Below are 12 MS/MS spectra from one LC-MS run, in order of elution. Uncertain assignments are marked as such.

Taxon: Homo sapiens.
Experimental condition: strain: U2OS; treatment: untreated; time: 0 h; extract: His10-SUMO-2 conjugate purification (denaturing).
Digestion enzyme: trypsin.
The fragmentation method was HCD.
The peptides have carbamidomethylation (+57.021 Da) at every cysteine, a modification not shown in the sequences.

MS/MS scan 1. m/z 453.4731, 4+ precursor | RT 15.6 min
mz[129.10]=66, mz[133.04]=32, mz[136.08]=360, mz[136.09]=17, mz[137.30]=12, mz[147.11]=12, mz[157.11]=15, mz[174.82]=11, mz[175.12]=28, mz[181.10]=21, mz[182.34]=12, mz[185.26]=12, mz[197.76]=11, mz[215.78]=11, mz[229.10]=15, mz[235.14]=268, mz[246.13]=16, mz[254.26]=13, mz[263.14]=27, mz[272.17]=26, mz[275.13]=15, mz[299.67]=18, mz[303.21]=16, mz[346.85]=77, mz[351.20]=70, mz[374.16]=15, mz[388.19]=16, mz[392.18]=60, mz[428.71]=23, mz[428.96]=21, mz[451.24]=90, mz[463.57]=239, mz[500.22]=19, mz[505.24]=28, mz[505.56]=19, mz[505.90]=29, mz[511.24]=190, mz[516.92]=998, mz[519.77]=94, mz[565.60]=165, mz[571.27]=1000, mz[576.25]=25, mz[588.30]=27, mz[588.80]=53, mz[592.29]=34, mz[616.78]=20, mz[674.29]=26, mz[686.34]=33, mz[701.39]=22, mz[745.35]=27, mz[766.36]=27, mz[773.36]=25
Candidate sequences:
#1 VYCGRHHAECLRPR | confident
What each peak is:
y1	175.12
y2	272.17
y5	701.39
y5++	351.20
y7++	451.24
y8++	519.77
y8+++	346.85
y9++	588.30
y11+++	463.57
y12+++	516.92
y13+++	571.27
y13++++	428.71
b2	263.14
b6	773.36
y1-H2O	157.11
y11-NH3++	686.34
y12-NH3++	766.36
a2	235.14
HH internal	275.13
CGR internal	374.16
immonium C(cam)	133.04
immonium Y	136.08
y13++++ isotope	428.96

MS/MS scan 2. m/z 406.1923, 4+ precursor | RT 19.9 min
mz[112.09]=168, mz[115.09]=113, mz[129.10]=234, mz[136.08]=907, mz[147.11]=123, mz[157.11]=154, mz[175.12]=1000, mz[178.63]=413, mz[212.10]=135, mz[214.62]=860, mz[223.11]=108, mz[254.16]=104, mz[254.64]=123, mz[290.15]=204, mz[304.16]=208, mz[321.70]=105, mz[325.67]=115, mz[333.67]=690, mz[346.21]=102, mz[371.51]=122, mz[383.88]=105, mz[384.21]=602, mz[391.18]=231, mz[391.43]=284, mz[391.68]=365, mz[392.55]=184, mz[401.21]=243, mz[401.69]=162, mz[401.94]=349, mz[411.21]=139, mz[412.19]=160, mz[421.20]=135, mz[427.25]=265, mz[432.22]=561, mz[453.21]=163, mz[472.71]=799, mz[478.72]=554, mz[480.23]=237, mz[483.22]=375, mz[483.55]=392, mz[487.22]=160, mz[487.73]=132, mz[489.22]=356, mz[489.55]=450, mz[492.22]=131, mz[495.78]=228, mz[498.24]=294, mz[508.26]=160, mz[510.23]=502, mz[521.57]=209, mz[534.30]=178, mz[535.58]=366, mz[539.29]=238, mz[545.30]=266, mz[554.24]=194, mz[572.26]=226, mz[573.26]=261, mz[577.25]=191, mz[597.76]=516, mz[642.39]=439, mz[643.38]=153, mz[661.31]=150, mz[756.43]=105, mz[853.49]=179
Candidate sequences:
#1 RRDSYYDRGYDR | confident
What each peak is:
y1	175.12
y2	290.15
y3	453.21
y4	510.23
y5++	333.67
y6++	391.18
y7++	472.71
y8++	554.24
y9++	597.76
y11+++	489.22
b2++	157.11
b3++	214.62
b6++	421.20
b7++	478.72
b8+++	371.51
b11+++	483.22
y4-H2O	492.22
b3-NH3	411.21
b4-NH3	498.24
b5-NH3	661.31
b6-H2O++	412.19
prec-H2O++++	401.69
prec-NH3++++	401.94
immonium R-NH3	112.09
immonium Y	136.08
b11+++ isotope	483.55
y11+++ isotope	489.55

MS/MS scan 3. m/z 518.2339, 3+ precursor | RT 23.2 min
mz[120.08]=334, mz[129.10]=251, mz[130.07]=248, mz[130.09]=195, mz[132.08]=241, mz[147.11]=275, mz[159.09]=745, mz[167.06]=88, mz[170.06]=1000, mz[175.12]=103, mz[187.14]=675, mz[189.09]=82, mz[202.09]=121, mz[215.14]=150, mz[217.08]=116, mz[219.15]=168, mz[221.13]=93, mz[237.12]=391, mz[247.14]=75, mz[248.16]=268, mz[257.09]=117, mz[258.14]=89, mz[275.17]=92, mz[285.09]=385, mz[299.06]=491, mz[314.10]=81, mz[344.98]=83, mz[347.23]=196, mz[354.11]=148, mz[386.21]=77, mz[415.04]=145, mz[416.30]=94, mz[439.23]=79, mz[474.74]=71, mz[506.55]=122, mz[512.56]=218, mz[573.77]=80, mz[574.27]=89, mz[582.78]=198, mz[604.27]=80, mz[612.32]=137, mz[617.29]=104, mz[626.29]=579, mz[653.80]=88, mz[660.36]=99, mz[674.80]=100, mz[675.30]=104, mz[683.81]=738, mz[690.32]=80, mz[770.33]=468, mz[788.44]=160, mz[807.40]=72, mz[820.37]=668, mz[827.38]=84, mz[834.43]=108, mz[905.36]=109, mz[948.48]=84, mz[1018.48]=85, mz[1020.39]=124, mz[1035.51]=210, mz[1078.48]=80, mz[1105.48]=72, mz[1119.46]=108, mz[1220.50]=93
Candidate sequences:
#1 WDSESNSERDVTK | confident
What each peak is:
y1	147.11
y2	248.16
y3	347.23
y7	834.43
y8	948.48
y8++	474.74
y9	1035.51
y10++	582.78
y11++	626.29
y12++	683.81
y1-H2O	129.10
y1-NH3	130.09
y9-NH3	1018.48
y10-H2O++	573.77
y10-NH3++	574.27
y11-H2O++	617.29
y12-H2O++	674.80
y12-NH3++	675.30
prec-NH3+++	512.56
immonium W	159.09

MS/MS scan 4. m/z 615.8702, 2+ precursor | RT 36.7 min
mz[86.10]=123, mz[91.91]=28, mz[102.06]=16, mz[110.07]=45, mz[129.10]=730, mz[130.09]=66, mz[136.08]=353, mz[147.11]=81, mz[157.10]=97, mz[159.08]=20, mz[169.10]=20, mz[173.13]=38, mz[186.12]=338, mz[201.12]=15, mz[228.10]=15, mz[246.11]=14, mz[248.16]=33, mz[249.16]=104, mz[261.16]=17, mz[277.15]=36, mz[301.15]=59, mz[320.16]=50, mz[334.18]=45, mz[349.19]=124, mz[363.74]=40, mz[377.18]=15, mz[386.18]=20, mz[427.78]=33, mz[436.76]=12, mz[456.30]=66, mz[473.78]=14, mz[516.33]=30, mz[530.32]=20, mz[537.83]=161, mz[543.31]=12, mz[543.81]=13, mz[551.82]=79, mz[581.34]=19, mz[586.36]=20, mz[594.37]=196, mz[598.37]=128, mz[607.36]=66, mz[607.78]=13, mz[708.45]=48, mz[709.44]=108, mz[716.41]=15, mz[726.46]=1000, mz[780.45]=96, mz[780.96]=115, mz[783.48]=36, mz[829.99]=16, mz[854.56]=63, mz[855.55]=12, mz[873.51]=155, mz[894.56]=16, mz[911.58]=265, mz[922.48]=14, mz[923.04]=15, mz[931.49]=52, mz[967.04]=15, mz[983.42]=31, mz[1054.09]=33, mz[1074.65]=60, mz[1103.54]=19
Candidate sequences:
#1 [+43.0058]-LYGKPIRVNK | confident
What each peak is:
y1	147.11
y2	261.16
y4	516.33
y6	726.46
y6++	363.74
y7	854.56
y7++	427.78
y8	911.58
y8++	456.30
y9	1074.65
y9++	537.83
b1	157.10
b2	320.16
b3	377.18
y1-NH3	130.09
y6-NH3	709.44
y8-NH3	894.56
a1	129.10
a3	349.19
prec-NH3++	607.36
GK internal	186.12
immonium L/I	86.10
immonium Y	136.08

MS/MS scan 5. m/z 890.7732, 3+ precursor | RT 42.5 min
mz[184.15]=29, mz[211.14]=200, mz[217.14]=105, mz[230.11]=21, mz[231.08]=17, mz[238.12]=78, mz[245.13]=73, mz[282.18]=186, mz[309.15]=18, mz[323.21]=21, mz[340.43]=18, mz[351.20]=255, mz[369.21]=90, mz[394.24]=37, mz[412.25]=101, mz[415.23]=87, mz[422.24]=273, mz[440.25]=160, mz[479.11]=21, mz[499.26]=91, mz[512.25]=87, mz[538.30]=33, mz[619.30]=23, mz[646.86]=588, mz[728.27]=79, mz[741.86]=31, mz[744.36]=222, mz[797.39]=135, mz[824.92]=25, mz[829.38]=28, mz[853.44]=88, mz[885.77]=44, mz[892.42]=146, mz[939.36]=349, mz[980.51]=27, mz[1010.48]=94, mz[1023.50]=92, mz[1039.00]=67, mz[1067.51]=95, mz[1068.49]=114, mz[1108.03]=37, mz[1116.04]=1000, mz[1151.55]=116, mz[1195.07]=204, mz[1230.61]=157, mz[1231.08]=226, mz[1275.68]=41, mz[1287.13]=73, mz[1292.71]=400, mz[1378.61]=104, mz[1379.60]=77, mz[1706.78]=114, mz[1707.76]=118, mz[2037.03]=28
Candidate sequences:
#1 PLASAPGGPGCGPGSDPVVPQRAPSGER | fairly confident
What each peak is:
y9++	499.26
y12	1292.71
y12++	646.86
y16++	824.92
y17++	853.44
y20++	1010.48
y21++	1039.00
y22++	1067.51
y23++	1116.04
y24++	1151.55
y25++	1195.07
y26++	1230.61
y27++	1287.13
b2	211.14
b3	282.18
b4	369.21
b5	440.25
b16	1378.61
y12-NH3	1275.68
b4-H2O	351.20
b5-H2O	422.24
a5	412.25
ASA internal	230.11
PGGP internal	309.15

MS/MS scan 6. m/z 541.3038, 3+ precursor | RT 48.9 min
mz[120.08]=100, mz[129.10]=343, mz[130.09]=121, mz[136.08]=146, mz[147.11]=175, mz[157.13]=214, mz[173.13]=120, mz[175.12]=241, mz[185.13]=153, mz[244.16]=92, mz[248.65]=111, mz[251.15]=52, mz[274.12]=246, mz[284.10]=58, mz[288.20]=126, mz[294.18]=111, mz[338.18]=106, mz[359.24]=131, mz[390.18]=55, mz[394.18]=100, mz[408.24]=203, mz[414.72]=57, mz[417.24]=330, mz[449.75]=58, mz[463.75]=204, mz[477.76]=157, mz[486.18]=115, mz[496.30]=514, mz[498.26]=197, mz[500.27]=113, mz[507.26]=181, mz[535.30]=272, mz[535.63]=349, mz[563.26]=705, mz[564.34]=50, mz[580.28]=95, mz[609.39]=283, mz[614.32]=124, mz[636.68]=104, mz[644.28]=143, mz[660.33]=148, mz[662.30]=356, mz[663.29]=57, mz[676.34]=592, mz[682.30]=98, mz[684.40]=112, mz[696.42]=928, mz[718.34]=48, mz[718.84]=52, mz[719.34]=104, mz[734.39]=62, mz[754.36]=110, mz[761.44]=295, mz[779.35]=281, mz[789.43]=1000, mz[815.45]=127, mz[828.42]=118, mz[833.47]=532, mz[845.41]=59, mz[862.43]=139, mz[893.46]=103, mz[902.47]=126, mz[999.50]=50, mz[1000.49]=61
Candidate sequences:
#1 RYQDIIHSIHLAR | confident
What each peak is:
y1	175.12
y3	359.24
y4	496.30
y4++	248.65
y6	696.42
y7	833.47
y7++	417.24
b4	563.26
b5	676.34
b6	789.43
b7++	463.75
b8++	507.26
y7-H2O++	408.24
b8-H2O++	498.26
prec-H2O+++	535.30
prec-NH3+++	535.63
LA-CO internal	157.13
LA internal	185.13
IH internal	251.15
IHS internal	338.18
immonium Y	136.08

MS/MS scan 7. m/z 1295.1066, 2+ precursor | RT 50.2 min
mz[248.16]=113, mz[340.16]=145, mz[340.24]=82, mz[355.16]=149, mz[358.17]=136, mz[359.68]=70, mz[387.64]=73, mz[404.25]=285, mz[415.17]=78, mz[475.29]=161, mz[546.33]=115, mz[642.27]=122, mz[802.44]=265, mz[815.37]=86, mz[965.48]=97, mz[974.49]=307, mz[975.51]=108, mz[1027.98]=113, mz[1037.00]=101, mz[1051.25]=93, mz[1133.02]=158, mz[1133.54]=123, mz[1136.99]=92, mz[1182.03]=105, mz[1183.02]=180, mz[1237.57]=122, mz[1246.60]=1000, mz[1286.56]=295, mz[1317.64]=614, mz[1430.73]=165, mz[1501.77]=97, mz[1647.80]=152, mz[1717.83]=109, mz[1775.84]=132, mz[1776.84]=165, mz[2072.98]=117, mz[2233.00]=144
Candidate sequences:
#1 [+43.0058]-NTVCPEQSEALAGGSAGDGAQAAGVTK | fairly confident
What each peak is:
y2	248.16
y4	404.25
y5	475.29
y6	546.33
y9	802.44
y11	974.49
y15	1246.60
y16	1317.64
y17	1430.73
y18	1501.77
y20	1717.83
b3	358.17
y23-NH3++	1027.98
b3-H2O	340.16
PEQ internal	355.16
PEQSEA internal	642.27

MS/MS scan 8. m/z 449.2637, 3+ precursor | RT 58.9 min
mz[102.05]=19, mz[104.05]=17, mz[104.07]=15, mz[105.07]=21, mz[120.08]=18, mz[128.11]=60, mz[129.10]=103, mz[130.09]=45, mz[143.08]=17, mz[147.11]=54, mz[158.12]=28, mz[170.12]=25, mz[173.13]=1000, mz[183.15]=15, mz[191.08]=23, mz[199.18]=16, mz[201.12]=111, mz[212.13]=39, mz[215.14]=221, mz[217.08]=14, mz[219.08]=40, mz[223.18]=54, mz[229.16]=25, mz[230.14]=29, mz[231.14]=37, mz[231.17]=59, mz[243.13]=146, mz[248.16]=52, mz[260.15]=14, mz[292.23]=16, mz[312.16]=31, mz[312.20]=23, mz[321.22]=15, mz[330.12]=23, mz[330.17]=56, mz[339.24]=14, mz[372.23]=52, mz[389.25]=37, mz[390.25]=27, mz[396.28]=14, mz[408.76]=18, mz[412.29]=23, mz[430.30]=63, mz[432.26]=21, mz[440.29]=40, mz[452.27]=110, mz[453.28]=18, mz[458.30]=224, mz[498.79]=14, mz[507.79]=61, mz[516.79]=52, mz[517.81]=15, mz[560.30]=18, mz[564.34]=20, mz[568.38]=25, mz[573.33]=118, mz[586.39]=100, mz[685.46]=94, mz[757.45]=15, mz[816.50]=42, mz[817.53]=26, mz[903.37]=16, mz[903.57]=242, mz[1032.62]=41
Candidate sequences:
#1 SILESMVKPLTK | confident
What each peak is:
y1	147.11
y2	248.16
y4	458.30
y5	586.39
y6	685.46
y7	816.50
y8++	452.27
y9++	516.79
y10++	573.33
b2	201.12
y1-H2O	129.10
y1-NH3	130.09
y4-H2O	440.29
y5-H2O	568.38
y9-H2O++	507.79
a2	173.13
SM-CO internal	191.08
LT internal	215.14
ES internal	217.08
SM internal	219.08
LE internal	243.13
LES-H2O internal	312.16
LES internal	330.17
immonium E	102.05
immonium M	104.05

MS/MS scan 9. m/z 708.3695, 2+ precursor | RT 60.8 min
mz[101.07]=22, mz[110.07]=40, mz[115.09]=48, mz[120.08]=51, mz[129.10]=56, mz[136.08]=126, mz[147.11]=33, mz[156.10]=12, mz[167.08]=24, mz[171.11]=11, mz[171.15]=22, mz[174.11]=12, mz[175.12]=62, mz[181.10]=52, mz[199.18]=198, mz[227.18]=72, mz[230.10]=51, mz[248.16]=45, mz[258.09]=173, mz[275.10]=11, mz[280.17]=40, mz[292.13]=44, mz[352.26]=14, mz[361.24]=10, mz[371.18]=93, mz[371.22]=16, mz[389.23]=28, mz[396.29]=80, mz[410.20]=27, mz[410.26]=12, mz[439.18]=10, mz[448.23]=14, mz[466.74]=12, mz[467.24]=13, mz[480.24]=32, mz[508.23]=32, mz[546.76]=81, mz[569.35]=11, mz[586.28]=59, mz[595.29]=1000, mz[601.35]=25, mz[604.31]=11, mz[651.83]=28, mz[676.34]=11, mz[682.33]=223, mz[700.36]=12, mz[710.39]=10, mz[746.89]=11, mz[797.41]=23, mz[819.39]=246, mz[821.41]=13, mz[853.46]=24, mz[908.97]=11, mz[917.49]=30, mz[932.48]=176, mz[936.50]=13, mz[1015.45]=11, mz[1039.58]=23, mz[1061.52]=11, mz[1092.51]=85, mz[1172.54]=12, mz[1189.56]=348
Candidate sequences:
#1 LLPCLHSFCLR | confident
What each peak is:
y1	175.12
y3	448.23
y5	682.33
y6	819.39
y6++	410.20
y7	932.48
y7++	466.74
y8	1092.51
y8++	546.76
y9	1189.56
y9++	595.29
y10++	651.83
b2	227.18
y9-NH3	1172.54
y9-H2O++	586.28
a2	199.18
PC-CO internal	230.10
PC internal	258.09
LPC internal	371.18
PCLH internal	508.23
immonium H	110.07
immonium F	120.08
y7++ isotope	467.24

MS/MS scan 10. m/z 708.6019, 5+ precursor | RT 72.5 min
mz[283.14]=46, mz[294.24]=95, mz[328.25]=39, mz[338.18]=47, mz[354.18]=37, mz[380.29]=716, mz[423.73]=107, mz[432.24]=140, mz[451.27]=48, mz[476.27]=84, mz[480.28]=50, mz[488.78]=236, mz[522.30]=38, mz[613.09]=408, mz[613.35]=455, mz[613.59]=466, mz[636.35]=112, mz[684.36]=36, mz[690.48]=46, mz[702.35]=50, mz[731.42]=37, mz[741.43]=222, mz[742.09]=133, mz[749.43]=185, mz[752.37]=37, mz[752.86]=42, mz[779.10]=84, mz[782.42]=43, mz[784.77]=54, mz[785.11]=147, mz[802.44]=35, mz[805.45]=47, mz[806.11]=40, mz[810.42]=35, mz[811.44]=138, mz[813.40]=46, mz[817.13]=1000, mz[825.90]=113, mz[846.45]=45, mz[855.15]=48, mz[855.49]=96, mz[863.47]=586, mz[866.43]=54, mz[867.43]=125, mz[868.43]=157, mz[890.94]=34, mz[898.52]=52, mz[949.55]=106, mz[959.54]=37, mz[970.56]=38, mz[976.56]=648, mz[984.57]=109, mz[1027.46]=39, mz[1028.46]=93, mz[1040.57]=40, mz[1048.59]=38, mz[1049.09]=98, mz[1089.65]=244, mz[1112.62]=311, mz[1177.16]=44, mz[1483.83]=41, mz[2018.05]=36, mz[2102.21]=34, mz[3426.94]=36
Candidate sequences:
#1 TVHLANLNLLPQ[+0.9840]GAQATSELRQVLTKPQQQIK | tentative
#2 TVHLANLNLLPQGAQATSELRQVLTKPQQQIK at M+1 | doubtful
#3 TVHLANLNLLPQGAQ[+0.9840]ATSELRQVLTKPQQQIK | doubtful
What each peak is for the first candidate:
y6	741.43
y8	970.56
y15++	898.52
y17++	984.57
y18++	1048.59
y20++	1112.62
y20+++	742.09
y21++	1177.16
y21+++	785.11
y23+++	855.15
b3	338.18
b4	451.27
b5	522.30
b6	636.35
b7	749.43
b8	863.47
b8++	432.24
b9	976.56
b9++	488.78
b10	1089.65
b7-H2O	731.42
b8-NH3	846.45
b8-NH3++	423.73
b9-NH3	959.54
b9-NH3++	480.28
PQQ internal	354.18
y23+++ isotope	855.49

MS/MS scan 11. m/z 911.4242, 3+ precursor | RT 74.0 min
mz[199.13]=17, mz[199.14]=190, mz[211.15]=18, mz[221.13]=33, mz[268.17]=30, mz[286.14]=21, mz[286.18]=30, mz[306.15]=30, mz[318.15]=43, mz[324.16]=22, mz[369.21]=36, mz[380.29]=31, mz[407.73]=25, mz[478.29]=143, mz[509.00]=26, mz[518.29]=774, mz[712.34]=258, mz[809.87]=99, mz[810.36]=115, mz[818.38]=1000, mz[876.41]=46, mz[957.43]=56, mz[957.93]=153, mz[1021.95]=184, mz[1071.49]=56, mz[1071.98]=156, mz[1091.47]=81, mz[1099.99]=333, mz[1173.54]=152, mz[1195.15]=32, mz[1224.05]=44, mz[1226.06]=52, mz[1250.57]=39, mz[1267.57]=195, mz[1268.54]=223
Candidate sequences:
#1 VVSTFGVEYDPDTMQFHWDRFR | fairly confident
What each peak is:
y3	478.29
y10++	712.34
y12++	818.38
y14++	957.43
y15++	1021.95
y16++	1071.49
y17++	1099.99
y18++	1173.54
y19++	1224.05
y20++	1267.57
b2	199.14
b3	286.18
y12-NH3++	809.87
y17-NH3++	1091.47
b3-H2O	268.17
b4-H2O	369.21
GVE internal	286.14
TFG internal	306.15

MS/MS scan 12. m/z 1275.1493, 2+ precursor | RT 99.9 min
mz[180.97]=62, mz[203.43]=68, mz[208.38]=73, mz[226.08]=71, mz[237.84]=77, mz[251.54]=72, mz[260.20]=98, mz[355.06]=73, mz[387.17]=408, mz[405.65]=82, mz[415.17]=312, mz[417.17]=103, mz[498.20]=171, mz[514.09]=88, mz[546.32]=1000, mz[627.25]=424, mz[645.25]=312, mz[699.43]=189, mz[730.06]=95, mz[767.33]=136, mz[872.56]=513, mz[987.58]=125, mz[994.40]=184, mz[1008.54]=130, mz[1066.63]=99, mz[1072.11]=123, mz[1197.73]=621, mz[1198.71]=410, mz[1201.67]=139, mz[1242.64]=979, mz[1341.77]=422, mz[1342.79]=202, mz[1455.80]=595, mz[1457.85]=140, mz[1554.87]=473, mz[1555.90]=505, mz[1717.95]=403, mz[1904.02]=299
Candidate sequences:
#1 QMGVTEWYVNGSPIDTLREILK | fairly confident
What each peak is:
y2	260.20
y7	872.56
y8	987.58
y10	1197.73
y12	1341.77
y13	1455.80
y14	1554.87
y15	1717.95
y16	1904.02
y17-NH3++	1008.54
TEW internal	417.17